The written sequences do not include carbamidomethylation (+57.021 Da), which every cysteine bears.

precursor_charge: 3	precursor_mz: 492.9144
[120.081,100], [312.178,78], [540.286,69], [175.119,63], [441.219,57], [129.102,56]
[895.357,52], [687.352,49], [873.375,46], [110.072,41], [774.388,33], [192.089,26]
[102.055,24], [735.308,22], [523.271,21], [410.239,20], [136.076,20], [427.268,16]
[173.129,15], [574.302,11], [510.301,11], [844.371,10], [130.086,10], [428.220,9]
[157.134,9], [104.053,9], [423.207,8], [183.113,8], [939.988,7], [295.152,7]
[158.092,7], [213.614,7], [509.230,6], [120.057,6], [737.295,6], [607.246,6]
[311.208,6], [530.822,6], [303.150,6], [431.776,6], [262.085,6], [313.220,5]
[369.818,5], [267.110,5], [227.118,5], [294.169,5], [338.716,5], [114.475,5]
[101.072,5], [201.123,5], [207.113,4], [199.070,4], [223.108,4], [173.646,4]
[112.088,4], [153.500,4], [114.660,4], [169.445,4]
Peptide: KAINM[Oxidation]ESFVEHR, probability 0.99
Elemental formula: C63H101N19O20S
Calculated monoisotopic mass: 1475.7191 Da
Precursor error: +1.5 ppm
Bonds covered: 9 of 11
Precursor neutral mass: 1475.721 Da
Annotated peaks: 175.12 -> y1+ | 312.18 -> y2+ | 441.22 -> y3+ | 540.29 -> y4+ | 687.35 -> y5+ | 774.39 -> y6+ | 313.22 -> b3+ | 427.27 -> b4+ | 574.30 -> b5+ | 158.09 -> y1-NH3+ | 294.17 -> y2-H2O+ | 295.15 -> y2-NH3+ | 423.21 -> y3-H2O+ | 523.27 -> y4-NH3+ | 183.11 -> b2-NH3+ | 410.24 -> b4-NH3+ | 510.30 -> b5-CH4SO+ | 262.09 -> internal NM[Oxidation] | 267.11 -> internal EH | 102.06 -> imm. E | 104.05 -> imm. M | 110.07 -> imm. H | 112.09 -> imm. R-NH3 | 120.08 -> imm. F

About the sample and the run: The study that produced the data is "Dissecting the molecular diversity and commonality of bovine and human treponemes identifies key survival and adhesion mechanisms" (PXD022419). The sample: material: cell pellet. Enzymatic digestion was performed using trypsin. The instrument was Q Exactive.